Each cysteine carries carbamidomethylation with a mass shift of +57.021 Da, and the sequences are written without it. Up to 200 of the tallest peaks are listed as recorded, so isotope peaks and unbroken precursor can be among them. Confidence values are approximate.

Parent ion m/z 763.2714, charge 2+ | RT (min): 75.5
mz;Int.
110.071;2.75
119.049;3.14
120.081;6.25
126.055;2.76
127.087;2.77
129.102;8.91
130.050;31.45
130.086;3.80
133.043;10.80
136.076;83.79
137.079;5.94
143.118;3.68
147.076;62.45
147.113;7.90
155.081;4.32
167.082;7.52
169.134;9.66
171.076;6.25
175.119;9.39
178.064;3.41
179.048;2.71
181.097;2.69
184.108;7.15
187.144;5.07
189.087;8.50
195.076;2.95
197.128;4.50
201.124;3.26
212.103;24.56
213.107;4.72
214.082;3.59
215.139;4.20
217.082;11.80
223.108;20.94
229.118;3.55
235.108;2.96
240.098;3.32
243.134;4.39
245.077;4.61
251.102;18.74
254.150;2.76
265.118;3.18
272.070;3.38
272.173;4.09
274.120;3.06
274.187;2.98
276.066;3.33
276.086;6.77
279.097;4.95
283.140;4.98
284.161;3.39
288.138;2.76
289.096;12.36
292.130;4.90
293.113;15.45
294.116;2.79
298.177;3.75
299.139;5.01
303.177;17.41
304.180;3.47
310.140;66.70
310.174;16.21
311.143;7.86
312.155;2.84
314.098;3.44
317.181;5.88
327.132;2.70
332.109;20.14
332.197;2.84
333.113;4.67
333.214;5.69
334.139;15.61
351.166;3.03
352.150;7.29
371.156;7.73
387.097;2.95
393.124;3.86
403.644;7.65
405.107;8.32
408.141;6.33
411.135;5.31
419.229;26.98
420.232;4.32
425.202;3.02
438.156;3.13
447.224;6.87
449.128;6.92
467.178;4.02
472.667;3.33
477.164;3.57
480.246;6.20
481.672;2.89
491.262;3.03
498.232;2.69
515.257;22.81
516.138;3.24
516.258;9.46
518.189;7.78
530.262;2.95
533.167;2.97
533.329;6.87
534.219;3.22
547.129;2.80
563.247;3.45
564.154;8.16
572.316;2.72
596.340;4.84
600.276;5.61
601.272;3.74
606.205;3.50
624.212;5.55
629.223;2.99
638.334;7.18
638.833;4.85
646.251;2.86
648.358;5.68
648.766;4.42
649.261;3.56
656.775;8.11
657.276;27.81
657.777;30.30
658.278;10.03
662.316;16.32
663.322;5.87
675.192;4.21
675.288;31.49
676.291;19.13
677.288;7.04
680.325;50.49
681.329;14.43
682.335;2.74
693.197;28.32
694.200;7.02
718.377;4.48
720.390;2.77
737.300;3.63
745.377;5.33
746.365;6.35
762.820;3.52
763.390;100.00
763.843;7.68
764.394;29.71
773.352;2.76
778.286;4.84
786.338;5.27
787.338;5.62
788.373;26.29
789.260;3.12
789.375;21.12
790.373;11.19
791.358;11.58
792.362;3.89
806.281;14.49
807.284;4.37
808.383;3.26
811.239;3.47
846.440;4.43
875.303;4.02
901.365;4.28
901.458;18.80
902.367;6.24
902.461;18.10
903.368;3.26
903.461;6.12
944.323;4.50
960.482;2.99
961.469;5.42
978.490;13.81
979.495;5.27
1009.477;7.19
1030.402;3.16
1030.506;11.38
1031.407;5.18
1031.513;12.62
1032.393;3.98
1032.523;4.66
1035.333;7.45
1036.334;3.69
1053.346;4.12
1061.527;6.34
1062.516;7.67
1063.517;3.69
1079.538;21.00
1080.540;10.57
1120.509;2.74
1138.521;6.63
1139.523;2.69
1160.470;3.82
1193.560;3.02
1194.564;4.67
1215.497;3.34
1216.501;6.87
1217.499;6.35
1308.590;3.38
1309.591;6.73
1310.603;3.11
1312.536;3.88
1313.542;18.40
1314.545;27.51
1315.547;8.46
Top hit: CQCDELCSYYQ (99%)
Molecular formula: C61H88N16O24S3
Theoretical neutral mass: 1524.5320 Da
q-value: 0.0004
Termini: one end was not made by the enzyme
Order not fixed by the main ion series: C1-Q2, C7-S8
Peaks accounted for:
ion	m/z
imm. Y	136.076
y2+	310.140
y1+	147.076
y1-NH3+	130.050
b5+	693.197
y2-NH3+	293.113
b6+	806.281
b2+	289.096
a1+	133.043
internal CDE	405.107
b4+	564.154
y2+ M+1	311.143
internal CDEL	518.189
b8-H2O+	1035.333
b5+ M+1	694.200
b3+	449.128
imm. Y M+1	137.079
internal CSY	411.135
y2-H2O+	292.130
a6+	778.286
b6+ M+1	807.284
b5-H2O+	675.192
b8+	1053.346
internal CSY-H2O	393.124
b8-H2O+ M+1	1036.334
b2-NH3+	272.070
b6-NH3+	789.260
internal QCDE	533.167
internal CDE-H2O	387.097
b4-NH3+	547.129
y2-NH3+ M+1	294.116

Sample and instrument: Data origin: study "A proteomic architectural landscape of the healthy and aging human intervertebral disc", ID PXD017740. The sample derives from Homo sapiens. Conditions of this sample: material: intervertebral disc; extract: 4M guanidine hydrochloride extract, tryptic peptides; fraction: high pH reversed-phase fraction 2. Digestion was done with trypsin. For these measurements the instrument was Orbitrap Fusion Lumos and fragmentation was done by HCD.